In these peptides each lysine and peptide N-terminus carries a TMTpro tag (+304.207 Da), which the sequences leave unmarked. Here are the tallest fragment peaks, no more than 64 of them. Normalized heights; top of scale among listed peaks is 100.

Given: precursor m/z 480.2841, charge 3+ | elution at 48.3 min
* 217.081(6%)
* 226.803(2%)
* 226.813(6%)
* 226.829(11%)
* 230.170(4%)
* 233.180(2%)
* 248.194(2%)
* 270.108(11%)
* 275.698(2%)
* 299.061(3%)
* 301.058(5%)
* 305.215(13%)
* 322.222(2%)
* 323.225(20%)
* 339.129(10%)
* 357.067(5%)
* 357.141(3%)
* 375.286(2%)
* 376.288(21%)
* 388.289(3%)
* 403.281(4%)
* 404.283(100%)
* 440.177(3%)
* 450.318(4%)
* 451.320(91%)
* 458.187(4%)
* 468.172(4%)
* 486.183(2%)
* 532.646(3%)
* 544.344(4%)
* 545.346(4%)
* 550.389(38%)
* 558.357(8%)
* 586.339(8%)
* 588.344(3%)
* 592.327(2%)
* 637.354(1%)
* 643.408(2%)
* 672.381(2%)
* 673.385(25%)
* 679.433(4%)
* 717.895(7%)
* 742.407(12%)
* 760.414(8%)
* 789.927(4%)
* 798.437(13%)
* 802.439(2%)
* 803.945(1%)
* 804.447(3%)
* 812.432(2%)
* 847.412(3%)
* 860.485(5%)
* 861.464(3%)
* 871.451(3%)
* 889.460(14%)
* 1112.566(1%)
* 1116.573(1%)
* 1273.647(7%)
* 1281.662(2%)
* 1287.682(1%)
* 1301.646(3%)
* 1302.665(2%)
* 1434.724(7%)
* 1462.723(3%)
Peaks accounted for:
217.081,int SE
270.108,int PGD
275.698,y2^2
305.215,intact tag
357.141,int PGDS
376.288,a1
404.283,b1
451.320,y1
486.183,int PGDSE
550.389,y2
558.357,b3
673.385,b4
679.433,y3
742.407,b5-H2O
760.414,b5
861.464,a6
871.451,b6-H2O
889.460,b6
Match: VPGDSEVK
How sure: very strong
Mass error: -1.4 ppm | Bonds covered: 6 of 7 | Precursor neutral mass: 1437.830 Da | Stretches of unproven order: P2-G3

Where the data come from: Proteolysis was carried out with trypsin. The data come from Orbitrap Fusion Lumos.